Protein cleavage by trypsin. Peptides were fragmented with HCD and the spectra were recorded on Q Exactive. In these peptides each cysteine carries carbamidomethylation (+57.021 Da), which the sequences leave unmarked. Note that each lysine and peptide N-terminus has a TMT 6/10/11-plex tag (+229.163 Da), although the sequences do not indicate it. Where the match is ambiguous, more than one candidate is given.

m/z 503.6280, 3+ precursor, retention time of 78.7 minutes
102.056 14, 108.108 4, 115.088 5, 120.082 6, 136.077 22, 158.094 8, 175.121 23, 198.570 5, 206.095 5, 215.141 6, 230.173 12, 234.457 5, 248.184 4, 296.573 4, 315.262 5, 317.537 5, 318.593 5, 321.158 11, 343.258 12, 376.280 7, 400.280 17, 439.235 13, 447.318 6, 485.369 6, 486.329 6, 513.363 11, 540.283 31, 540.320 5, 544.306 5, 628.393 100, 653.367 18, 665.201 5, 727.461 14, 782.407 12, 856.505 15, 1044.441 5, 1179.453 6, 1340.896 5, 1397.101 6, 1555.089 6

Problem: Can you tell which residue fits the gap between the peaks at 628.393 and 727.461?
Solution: The gap amounts to 99.068; the matching residue is valine (V) at residue mass 99.068.

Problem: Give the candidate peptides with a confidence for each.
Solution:
  LGLDVEITTYR	99%

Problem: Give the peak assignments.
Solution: 175.121 (y(1)); 439.235 (y(3)); 540.283 (y(4)); 653.367 (y(5)); 782.407 (y(6)); 343.258 (b(1)); 400.280 (b(2)); 513.363 (b(3)); 628.393 (b(4)); 727.461 (b(5)); 856.505 (b(6)); 158.094 (y(1)-17); 321.158 (y(2)-17); 315.262 (a(1)); 485.369 (a(3)); 215.141 (int. IT); 102.056 (imm. E); 136.077 (imm. Y); 230.173 (whole tag)

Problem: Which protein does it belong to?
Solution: Keratin, type II cuticular Hb1 (Krt81, Q9ERE2, Mus musculus), residues 397 to 407 (not unique: other genes encoding it, 1).